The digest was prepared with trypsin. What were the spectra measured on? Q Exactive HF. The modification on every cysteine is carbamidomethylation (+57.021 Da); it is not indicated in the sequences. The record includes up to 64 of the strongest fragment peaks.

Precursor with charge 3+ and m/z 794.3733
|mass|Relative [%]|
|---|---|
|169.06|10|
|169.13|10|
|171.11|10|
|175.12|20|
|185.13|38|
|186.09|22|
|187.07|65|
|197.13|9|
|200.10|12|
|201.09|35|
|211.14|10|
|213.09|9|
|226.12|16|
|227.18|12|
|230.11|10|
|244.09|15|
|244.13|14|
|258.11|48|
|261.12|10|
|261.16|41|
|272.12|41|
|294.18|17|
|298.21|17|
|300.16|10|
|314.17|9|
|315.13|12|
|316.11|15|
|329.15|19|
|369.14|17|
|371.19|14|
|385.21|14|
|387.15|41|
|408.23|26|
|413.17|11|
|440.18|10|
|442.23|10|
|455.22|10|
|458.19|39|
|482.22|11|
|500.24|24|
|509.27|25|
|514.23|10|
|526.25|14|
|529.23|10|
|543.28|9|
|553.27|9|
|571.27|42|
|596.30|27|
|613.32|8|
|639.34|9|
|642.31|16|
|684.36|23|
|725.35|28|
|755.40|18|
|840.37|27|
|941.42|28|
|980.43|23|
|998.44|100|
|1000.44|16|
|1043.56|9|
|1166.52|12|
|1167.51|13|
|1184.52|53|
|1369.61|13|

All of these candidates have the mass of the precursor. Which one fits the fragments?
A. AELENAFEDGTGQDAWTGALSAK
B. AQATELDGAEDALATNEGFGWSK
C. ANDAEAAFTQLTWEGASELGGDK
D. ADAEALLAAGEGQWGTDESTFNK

Candidate D. Matches (b and y ions) = 2 for A, 1 for B, 1 for C and 16 for D.

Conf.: near certain, 99%
Fragment annotation: b2-H2O at 169.06; int AL at 185.13; int GQ at 186.09; b2 at 187.07; int AAG at 200.10; int AE at 201.09; int LL at 227.18; a3 at 230.11; int GEG at 244.09; y2-NH3 at 244.13; b3 at 258.11; y2 at 261.16; int AEA at 272.12; int ALL at 298.21; int EAL at 314.17; int EGQ at 315.13; int DAE at 316.11; int AAGE at 329.15; b4-H2O at 369.14; b4 at 387.15; y3 at 408.23; b5-H2O at 440.18; b5 at 458.19; y4 at 509.27; a6 at 543.28; b6-H2O at 553.27; b6 at 571.27; y5 at 596.30; b7 at 684.36; y6 at 725.35; y7 at 840.37; y8 at 941.42; y9-H2O at 980.43; y9 at 998.44; y10-H2O at 1166.52; y10-H2O isotope at 1167.51; y10 at 1184.52; y12 at 1369.61